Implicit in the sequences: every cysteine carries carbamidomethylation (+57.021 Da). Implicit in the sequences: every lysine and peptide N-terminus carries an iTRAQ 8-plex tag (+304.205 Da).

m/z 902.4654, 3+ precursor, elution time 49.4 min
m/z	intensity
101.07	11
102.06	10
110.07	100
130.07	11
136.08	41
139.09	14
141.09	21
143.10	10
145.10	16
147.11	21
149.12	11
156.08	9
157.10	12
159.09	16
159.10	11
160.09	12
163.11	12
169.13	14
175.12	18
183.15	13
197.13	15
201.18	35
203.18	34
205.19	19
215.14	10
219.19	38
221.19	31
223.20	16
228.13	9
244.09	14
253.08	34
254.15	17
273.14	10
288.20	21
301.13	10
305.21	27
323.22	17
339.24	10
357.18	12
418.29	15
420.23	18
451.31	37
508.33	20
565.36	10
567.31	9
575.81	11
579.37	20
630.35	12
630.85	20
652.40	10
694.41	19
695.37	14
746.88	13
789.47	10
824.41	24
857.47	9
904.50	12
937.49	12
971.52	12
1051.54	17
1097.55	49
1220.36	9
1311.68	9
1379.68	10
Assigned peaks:
mz,ion
451.31,y1
508.33,y2
579.37,y3
694.41,y4
857.47,y5
971.52,y6
420.23,b1
567.31,b2
695.37,b3
824.41,b4
937.49,b5
1051.54,b6
1379.68,b9
244.09,internal-DAG
357.18,internal-ELN
101.07,immonium Q
102.06,immonium E
136.08,immonium Y
Call: DFQELNVDNIELNYDAGK (near certain)
Elemental formula: C105[13C]14H185N29[15N]2O40
Calculated monoisotopic mass: 2704.3805 Da
Precursor mass error: -2.3 ppm
Matched intensity: 26%
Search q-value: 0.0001
Source protein: Fibronectin type-III domain-containing protein (C7M84_009145, A0A3R7PHX2)
Residues: 1445-1462
Protein's organism: Penaeus vannamei
Measured neutral mass: 2704.374 Da
Peptide ends: one end was not made by the enzyme
Residues whose order the peaks leave open: V7-N9, I10-L12

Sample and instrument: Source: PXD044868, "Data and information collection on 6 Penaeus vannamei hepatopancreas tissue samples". Organism of origin: Penaeus vannamei. Recorded for this sample: material: hepatopancreas; treatment: white spot syndrome virus infection; time: 12 h post infection. Proteolysis: trypsin. Acquisition instrument: Q Exactive HF.